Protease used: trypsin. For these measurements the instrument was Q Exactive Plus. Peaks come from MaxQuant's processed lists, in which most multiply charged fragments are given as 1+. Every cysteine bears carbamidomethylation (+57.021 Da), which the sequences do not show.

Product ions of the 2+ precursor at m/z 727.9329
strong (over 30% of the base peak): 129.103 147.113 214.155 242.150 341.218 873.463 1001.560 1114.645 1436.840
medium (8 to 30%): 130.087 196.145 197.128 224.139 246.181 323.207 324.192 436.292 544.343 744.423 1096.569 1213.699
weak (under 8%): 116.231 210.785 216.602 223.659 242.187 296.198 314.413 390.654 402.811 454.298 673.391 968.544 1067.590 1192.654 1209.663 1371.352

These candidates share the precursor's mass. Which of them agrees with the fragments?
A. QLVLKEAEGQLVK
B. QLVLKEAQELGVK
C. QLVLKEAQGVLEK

The peptide is QLVLKEAEGQLVK (A). How many b and y ions does each candidate match? 14 for A, 12 for B and 10 for C.

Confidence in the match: almost certain, 99%
Interpreted peaks: [(129.103, "y_1-H2O+"), (130.087, "y_1-NH3+"), (147.113, "y_1+"), (214.155, "a_2+"), (224.139, "b_2-H2O+"), (242.150, "b_2+"), (242.187, "internal LK"), (246.181, "y_2+"), (323.207, "b_3-H2O+"), (324.192, "b_3-NH3+"), (341.218, "b_3+"), (436.292, "b_4-H2O+"), (454.298, "b_4+"), (544.343, "y_5+"), (673.391, "y_6+"), (744.423, "y_7+"), (873.463, "y_8+"), (968.544, "b_9+"), (1001.560, "y_9+"), (1114.645, "y_10+"), (1192.654, "b_11-NH3+"), (1209.663, "b_11+"), (1213.699, "y_11+")]